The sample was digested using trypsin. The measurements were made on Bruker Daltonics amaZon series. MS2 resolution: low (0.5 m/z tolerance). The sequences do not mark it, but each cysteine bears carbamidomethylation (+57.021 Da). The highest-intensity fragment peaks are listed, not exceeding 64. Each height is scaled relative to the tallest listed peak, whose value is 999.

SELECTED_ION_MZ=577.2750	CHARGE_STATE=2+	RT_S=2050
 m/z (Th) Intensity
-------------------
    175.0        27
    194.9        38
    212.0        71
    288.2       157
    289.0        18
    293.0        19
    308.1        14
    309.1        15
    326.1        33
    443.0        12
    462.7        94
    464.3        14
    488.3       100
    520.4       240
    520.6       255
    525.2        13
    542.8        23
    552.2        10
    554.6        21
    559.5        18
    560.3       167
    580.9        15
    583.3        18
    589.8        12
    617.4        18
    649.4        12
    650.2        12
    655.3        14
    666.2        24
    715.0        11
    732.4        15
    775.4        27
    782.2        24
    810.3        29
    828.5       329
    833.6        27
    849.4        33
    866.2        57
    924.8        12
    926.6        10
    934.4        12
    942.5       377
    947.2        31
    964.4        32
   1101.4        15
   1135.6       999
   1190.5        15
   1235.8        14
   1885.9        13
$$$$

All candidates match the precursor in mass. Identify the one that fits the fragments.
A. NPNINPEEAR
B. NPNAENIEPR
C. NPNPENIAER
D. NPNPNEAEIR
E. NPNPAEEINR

D fits best. Matched ions (b and y): 8 for A, 6 for B, 9 for C, 12 for D and 7 for E.

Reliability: 0.99
Interpreted peaks:
- y_8, 942.5
- y_7, 828.5
- y_9++, 520.6
- y_2, 288.2
- y_4, 488.3
- y_8-H2O++, 462.7
- b_2, 212.0
- b_8, 866.2
- b_2-NH3, 194.9
- b_3, 326.1
- b_8-NH3, 849.4
- y_7-H2O, 810.3
- y_1, 175.0
- b_6, 666.2
- b_3-H2O, 308.1